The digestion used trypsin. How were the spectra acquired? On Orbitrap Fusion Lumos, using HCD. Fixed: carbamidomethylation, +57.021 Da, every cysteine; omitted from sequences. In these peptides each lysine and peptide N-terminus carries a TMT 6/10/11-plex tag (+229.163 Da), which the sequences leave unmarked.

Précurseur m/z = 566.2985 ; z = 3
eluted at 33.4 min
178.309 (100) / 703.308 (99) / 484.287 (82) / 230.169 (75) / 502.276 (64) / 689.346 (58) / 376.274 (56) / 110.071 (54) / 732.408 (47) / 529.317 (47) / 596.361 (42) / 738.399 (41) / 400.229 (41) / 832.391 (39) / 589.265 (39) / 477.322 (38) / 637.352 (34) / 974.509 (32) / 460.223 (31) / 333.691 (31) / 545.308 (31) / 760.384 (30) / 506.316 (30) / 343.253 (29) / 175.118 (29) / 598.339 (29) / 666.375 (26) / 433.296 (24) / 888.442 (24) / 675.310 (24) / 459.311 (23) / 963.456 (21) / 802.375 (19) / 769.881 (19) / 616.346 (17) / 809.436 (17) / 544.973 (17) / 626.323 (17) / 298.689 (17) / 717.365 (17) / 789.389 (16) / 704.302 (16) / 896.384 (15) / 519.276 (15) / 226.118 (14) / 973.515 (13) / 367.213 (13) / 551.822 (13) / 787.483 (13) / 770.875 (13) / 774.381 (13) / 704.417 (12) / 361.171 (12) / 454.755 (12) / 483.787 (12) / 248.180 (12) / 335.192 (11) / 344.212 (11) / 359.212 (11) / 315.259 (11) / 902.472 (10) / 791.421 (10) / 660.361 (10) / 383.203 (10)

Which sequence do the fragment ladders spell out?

Precursor (3+) at m/z 566.2985: neutral mass 1695.874 Da.

y series | from C-terminus | start H2O + H+ (19.018):
y1 376.274: +357.256 = K(+229.16)
y2 477.322: +101.048 = T
y3 637.352: +160.030 = C(+57.02)
y4 738.399: +101.047 = T
y5 809.436: +71.037 = A
Mass difference, last y ion to MH+: 887.44 = an unassigned stretch

In the b series, reading runs from the N-terminus and begins at a proton (1.007):
b1 359.212: +358.205 = E with the terminal +229.16
b3 529.317: +170.105 = a gap (could be A + V, or G + L/I, in either order)
b4 689.346: +160.029 = C(+57.02)
b5 760.384: +71.038 = A
b6 888.442: +128.058 = Q

From these steps alone: E[170.105]CAQATCTK.

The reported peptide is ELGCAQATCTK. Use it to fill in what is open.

170.105 Da is LG, whose residues add up to 170.106.
The peptide's calculated mass is 1695.869 Da.

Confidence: 0.99
Identified fragments: 230.169 (whole tag), 359.212 (b1), 376.274 (y1), 459.311 (y2-18), 477.322 (y2), 529.317 (b3), 637.352 (y3), 689.346 (b4), 738.399 (y4), 760.384 (b5), 791.421 (y5-18), 809.436 (y5), 888.442 (b6)